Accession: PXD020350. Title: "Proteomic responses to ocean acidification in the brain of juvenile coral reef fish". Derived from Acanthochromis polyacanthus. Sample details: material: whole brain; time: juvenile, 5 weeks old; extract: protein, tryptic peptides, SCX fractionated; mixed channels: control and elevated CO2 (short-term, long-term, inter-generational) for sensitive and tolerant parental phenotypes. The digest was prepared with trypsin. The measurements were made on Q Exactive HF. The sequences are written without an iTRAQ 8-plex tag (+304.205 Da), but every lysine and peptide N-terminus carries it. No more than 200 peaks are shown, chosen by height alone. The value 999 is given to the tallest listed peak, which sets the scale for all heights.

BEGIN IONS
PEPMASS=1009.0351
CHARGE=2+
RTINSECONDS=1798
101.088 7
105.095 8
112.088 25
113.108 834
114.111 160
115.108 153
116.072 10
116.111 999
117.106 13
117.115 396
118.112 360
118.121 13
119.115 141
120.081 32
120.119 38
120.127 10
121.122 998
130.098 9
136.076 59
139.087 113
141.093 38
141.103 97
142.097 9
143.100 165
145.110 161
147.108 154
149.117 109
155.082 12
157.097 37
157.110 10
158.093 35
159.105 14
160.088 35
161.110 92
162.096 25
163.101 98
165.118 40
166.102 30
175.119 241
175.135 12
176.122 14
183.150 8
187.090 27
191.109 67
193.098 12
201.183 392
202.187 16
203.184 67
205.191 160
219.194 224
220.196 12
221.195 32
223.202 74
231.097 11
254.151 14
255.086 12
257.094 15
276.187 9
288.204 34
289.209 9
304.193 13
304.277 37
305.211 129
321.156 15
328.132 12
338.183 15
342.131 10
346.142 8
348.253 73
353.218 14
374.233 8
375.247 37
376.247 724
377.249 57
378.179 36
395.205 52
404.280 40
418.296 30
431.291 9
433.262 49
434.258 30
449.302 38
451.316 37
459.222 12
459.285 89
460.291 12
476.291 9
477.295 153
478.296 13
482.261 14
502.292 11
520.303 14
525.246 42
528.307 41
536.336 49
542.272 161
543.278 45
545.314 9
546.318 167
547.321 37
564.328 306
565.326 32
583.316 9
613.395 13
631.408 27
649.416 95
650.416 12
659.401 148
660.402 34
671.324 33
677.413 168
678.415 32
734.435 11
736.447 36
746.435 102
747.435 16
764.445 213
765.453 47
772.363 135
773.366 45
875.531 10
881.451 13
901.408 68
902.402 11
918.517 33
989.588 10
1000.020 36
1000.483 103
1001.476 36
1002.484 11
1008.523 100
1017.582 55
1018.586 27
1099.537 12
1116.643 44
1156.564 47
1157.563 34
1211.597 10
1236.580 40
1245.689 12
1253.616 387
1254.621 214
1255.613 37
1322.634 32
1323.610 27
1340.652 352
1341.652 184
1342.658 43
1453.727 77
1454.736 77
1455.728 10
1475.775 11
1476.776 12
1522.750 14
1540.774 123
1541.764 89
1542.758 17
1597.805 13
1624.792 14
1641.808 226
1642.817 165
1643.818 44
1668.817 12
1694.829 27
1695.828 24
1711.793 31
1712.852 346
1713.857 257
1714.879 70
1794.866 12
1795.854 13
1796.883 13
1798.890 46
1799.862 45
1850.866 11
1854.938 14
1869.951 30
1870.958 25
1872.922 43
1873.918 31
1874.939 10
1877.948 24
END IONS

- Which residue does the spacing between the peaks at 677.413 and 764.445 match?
  Delta = 87.032; match: serine (S) (residue mass 87.032).

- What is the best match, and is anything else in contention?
  1. ATSISPGVVETEFGYR, fairly confident, 90%

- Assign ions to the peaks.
  112.088 imm(R-NH3), 113.108 reporter ion, 114.111 reporter ion, 115.108 reporter ion, 116.111 reporter ion, 117.106 reporter ion, 117.115 reporter ion, 118.112 reporter ion, 118.121 reporter ion, 119.115 reporter ion, 120.119 reporter ion, 121.122 reporter ion, 136.076 imm(Y), 155.082 internal PG, 157.097 internal GV, 157.110 y1-H2O, 158.093 y1-NH3, 175.119 y1, 176.122 y1 M+1, 231.097 internal ET, 254.151 internal PGV, 305.211 tag ion, 321.156 y2-NH3, 338.183 y2, 348.253 a1, 353.218 internal PGVV, 376.247 b1, 377.249 b1 M+1, 378.179 y3-NH3, 395.205 y3, 449.302 a2, 459.285 b2-H2O, 460.291 b2-H2O M+1, 477.295 b2, 478.296 b2 M+1, 482.261 internal PGVVE, 525.246 y4-NH3, 536.336 a3, 542.272 y4, 543.278 y4 M+1, 546.318 b3-H2O, 547.321 b3-H2O M+1, 564.328 b3, 565.326 b3 M+1, 649.416 a4, 650.416 a4 M+1, 659.401 b4-H2O, 660.402 b4-H2O M+1, 671.324 y5, 677.413 b4, 678.415 b4 M+1, 736.447 a5, 746.435 b5-H2O, 747.435 b5-H2O M+1, 764.445 b5, 765.453 b5 M+1, 772.363 y6, 773.366 y6 M+1, 901.408 y7, 918.517 b7, 989.588 a8, 1000.020 prec-H2O++, 1000.483 y8, 1017.582 b8, 1018.586 b8 M+1, 1099.537 y9, 1116.643 b9, 1156.564 y10, 1157.563 y10 M+1, 1236.580 y11-NH3, 1245.689 b10, 1253.616 y11, 1254.621 y11 M+1, 1322.634 y12-H2O, 1323.610 y12-NH3, 1340.652 y12, 1341.652 y12 M+1, 1342.658 y12 M+2, 1453.727 y13, 1454.736 y13 M+1, 1455.728 y13 M+2, 1475.775 b12, 1476.776 b12 M+1, 1522.750 y14-H2O, 1540.774 y14, 1624.792 y15-NH3, 1641.808 y15, 1642.817 y15 M+1, 1643.818 y15 M+2

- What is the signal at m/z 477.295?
  Identity of m/z 477.295: b2 - the first 2 residues (AT), charge 1+.

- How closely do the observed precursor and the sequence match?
  The expected m/z is 1009.0308, making the error +4.2 ppm.

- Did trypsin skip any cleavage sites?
  None were missed.

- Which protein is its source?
  Dehydrogenase/reductase SDR family member 11 (A0A3Q1ECP2), residues 189 to 204.